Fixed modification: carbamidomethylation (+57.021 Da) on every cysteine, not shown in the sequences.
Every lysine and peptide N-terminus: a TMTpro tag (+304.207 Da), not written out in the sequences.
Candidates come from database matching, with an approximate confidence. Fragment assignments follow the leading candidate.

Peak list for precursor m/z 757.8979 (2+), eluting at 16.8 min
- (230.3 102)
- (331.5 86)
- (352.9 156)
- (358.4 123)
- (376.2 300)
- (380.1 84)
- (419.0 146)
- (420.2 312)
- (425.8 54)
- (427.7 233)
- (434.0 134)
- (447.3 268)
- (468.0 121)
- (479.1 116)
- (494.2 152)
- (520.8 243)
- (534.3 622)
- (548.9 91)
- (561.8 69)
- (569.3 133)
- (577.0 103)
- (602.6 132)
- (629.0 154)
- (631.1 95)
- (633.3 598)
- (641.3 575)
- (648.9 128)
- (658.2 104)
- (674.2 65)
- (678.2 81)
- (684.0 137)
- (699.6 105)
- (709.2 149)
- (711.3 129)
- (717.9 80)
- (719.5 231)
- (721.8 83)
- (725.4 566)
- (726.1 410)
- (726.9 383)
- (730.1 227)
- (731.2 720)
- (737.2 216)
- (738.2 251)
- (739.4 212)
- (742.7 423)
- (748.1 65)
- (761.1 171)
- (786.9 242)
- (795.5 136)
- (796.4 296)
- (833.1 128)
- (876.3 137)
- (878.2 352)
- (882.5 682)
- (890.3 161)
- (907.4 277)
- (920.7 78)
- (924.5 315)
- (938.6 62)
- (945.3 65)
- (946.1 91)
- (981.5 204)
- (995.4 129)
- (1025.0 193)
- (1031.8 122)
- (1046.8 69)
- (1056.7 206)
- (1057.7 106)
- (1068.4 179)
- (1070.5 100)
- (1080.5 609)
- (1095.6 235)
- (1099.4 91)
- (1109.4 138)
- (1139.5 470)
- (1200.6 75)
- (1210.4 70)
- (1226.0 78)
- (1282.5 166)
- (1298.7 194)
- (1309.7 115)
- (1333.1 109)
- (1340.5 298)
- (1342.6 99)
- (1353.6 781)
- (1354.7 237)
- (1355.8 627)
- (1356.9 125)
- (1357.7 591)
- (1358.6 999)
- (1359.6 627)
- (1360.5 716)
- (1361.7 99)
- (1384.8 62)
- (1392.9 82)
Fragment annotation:
m/z 882.5: y10
m/z 981.5: y11 +V
m/z 1068.4: y12 +S
m/z 1139.5: y13 +A
m/z 376.2: b1 +A
m/z 447.3: b2 +A
m/z 534.3: b3 +S
m/z 633.3: b4 +V
m/z 796.4: b5 +Y
m/z 924.5: b7 +AG
m/z 995.4: b8 +A
m/z 1109.4: b10 +GG
m/z 1340.5: b13 +SGS
Match: AASVYAGAGGSGSR, probability 99%
PTMs: only the fixed ones | Calculated mass: 1513.7810 Da | Precursor mass error: +0.2 ppm | Cleavage: one end was not made by the enzyme

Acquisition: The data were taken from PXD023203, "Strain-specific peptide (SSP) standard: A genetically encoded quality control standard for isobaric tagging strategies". Source organism: Mus musculus. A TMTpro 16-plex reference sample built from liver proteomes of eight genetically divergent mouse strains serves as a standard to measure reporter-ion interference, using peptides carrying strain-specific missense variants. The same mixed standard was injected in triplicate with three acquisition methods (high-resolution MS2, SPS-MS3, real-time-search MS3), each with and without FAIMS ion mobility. Peptides were produced with trypsin as the protease. Instrument used: Orbitrap Eclipse. Fragmentation used: CID. Fragment tolerance: 0.5 m/z.